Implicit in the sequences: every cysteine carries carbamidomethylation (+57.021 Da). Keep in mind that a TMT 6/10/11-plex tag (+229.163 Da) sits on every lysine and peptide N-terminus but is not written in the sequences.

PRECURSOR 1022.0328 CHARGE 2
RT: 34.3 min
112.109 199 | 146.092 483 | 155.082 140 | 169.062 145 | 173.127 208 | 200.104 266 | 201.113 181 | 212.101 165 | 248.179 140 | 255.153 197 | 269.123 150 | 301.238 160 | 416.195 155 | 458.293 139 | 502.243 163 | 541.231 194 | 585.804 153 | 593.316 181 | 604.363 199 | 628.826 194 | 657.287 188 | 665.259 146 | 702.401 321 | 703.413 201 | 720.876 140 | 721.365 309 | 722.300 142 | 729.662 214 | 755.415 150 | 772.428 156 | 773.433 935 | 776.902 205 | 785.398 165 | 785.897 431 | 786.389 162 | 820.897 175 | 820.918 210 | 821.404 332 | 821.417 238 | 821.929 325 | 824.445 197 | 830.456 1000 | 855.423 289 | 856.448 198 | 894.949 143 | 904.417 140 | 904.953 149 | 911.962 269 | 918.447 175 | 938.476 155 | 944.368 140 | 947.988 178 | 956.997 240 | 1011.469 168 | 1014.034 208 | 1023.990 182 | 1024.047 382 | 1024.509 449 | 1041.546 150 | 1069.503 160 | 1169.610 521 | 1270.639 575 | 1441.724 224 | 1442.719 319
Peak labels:
int(AAG): 200.104
int(GPG): 212.101
int(GPGG): 269.123
b5: 702.401
b6: 773.433
b7: 830.456
y9-H2O: 856.448
b10: 1041.546
b11: 1169.610
y14: 1270.639
b14: 1441.724
b14 M+1: 1442.719
Interpretation: VQSSAAGPGGQSGQQASIAL (prob. 85%)
Monoisotopic mass: 2042.0595 Da; Mass error: -4.2 ppm; Intensity explained: 31%; Protein: Ras-related protein RHN1 (HaLaN_15366, A0A699Z7E8); Residues: 157-176; Neutral mass: 2042.051 Da; Peptide ends: one end was not made by the enzyme

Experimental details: Sample conditions: organism: Haematococcus pluvialis; material: extracellular vesicles from culture medium; treatment: high light (350 µmol/m2/s) and sodium acetate (45 mM) stress; extract: exosome protein extraction kit, tryptic peptides; method: TMT labelling, HPLC fractionation, LC-MS/MS. Digestion protease: trypsin.